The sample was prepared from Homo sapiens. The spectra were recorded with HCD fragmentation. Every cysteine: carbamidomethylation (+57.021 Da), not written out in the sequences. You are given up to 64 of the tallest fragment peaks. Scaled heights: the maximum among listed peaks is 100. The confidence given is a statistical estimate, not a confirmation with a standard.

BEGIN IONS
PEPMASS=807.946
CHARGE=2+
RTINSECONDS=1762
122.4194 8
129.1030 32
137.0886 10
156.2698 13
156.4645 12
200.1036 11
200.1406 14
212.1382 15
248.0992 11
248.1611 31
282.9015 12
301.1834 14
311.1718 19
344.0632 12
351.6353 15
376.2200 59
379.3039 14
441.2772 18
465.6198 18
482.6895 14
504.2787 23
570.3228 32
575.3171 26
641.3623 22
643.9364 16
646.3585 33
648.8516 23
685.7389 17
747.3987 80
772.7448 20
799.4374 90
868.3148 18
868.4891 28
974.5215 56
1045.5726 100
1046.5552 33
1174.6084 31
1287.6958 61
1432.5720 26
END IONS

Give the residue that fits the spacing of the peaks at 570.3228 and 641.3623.
The gap equals 71.0395 and corresponds to alanine (A), which has a residue mass of 71.0371.

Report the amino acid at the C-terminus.
It is lysine (K).

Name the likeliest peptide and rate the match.
KAQLEAQVTAAQGATK
Conf.: 0.99

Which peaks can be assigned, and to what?
y2+ 248.1611
y4+ 376.2200
y5+ 504.2787
y6+ 575.3171
y7+ 646.3585
y8+ 747.3987
y10+ 974.5215
y11+ 1045.5726
y12+ 1174.6084
y13+ 1287.6958
b2+ 200.1406
b4+ 441.2772
b5+ 570.3228
b6+ 641.3623
b8+ 868.4891
b13++ 648.8516
y1-H2O+ 129.1030
y3-H2O+ 301.1834
b3-NH3+ 311.1718
parent-NH3++ 799.4374
internal-AQ 200.1036